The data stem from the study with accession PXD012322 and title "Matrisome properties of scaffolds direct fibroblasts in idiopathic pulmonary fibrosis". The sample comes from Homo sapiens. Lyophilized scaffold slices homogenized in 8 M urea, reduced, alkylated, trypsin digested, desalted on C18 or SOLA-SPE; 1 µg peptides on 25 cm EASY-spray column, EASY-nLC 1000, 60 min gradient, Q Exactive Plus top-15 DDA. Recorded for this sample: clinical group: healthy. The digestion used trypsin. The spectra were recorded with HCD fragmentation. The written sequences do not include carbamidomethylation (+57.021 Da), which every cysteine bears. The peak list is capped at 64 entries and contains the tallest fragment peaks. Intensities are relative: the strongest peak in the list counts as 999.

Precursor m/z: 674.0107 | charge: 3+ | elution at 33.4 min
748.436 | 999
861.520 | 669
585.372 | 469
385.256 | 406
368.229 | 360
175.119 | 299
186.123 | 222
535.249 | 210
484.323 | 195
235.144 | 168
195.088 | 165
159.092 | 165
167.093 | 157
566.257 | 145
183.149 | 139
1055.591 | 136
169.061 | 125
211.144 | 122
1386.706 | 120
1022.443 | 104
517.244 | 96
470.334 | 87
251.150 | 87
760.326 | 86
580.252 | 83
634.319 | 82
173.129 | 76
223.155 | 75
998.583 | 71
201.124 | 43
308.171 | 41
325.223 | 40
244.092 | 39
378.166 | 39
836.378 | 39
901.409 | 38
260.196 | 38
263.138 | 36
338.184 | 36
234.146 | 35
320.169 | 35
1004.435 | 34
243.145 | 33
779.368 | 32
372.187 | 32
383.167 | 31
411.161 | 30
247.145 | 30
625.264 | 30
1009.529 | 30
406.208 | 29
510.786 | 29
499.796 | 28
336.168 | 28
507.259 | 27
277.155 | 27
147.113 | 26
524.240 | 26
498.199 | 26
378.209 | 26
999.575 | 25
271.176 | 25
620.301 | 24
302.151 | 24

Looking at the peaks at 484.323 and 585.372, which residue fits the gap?
The gap is 101.049, which matches threonine (T), residue mass 101.048.

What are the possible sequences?
(+42.01)-SGGKYVDSEGHLYTVPIR [confident, 99%]

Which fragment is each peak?
y1 +R = 175.119, y3 +PI = 385.256, y4 +V = 484.323, y5 +T = 585.372, y6 +Y = 748.436, y7 +L = 861.520, y8 +H = 998.583, y8++ = 499.796, y9 +G = 1055.591, y12 +DSE = 1386.706, b3 +(+42.01)-SGG = 244.092, b4 +K = 372.187, b5 +Y = 535.249, b6 +V = 634.319, b8 +DS = 836.378, b10 +EG = 1022.443, b11++ +H = 580.252, y2-NH3 = 271.176, y3-NH3 = 368.229, b2-H2O = 169.061, b5-H2O = 517.244, b10-H2O = 1004.435, a5 = 507.259, GH-CO internal = 167.093, TV-CO internal = 173.129, PI-CO internal = 183.149, GK internal = 186.123, GH internal = 195.088, TV internal = 201.124, PI internal = 211.144, HL-CO internal = 223.155, YV-CO internal = 235.144, GGK internal = 243.145, HL internal = 251.150, YV internal = 263.138, LY internal = 277.155, GHL internal = 308.171, YVD internal = 378.166, GGKY internal = 406.208, SEGH internal = 411.161

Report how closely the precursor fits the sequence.
The deviation from the calculated m/z of 674.0093 is +2.0 ppm.

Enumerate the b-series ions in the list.
b3, b4, b5, b6, b8, b10 and b11.